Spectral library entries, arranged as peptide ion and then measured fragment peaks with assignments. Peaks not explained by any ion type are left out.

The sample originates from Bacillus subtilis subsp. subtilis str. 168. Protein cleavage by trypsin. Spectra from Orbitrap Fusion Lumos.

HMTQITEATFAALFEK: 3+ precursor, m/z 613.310
276.156 13 y2
347.670 29 b6-H2O++
356.676 27 b6++
412.192 30 b7-H2O++
421.198 18 b7++
423.224 25 y3
498.213 24 b4
507.239 24 b9++
536.308 21 y4
571.768 33 b10-H2O++
607.306 68 precursor-H2O+++
607.346 23 y5
607.640 100 precursor-NH3+++
611.297 55 b5
616.293 17 b11++
678.381 74 y6
825.449 59 y7
841.386 23 b7
912.423 19 b8
926.497 34 y8
927.501 35 y8 M+1
995.461 21 b9-H2O
997.533 20 y9
1013.468 16 b9
1126.573 26 y10
Reliability: 0.99